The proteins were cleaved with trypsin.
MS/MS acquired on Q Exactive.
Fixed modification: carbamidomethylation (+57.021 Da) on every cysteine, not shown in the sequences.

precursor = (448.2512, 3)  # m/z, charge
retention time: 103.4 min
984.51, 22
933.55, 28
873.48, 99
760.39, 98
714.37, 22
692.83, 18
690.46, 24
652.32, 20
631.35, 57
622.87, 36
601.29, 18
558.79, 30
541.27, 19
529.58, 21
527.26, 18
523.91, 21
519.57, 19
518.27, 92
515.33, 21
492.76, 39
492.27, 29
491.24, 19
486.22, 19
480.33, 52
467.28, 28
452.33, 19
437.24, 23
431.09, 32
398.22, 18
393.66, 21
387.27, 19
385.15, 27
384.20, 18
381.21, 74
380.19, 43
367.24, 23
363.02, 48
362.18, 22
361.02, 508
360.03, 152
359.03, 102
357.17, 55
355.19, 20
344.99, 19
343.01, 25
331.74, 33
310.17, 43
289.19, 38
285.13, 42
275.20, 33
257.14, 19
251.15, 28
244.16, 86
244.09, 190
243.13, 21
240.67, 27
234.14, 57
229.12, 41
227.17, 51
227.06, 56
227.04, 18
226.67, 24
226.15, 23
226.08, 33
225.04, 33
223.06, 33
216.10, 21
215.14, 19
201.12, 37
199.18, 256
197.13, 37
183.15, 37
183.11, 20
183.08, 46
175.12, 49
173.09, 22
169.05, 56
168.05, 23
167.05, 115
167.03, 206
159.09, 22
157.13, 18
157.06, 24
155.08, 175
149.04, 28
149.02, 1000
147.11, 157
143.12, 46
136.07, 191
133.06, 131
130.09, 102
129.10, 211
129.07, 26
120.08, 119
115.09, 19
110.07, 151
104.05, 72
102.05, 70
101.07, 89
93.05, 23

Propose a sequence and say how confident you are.
LLDQLEIHFSK (prob. 99%)

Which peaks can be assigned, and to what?
a2 (199.18), y1-H2O (129.10), y1 (147.11), Imm-H (110.07), Imm-F (120.08), y1-NH3 (130.09), y7 (873.48), y6 (760.39), y4 (518.27), Imm-Q (101.07), y3 (381.21), Imm-E (102.05), y2 (234.14), y5 (631.35), LDQ internal (357.17), b2 (227.17), EIH internal (380.19), y8-NH3++ (492.76), y9++ (558.79), y8-H2O++ (492.27), y7++ (437.24), EIH-H2O internal (362.18), y8-NH3 (984.51), DQLE internal (486.22), EIHF internal (527.26), IHF internal (398.22)

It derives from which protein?
Interferon-induced protein 35 (IFI35, A0A671X926), residues 229 to 239.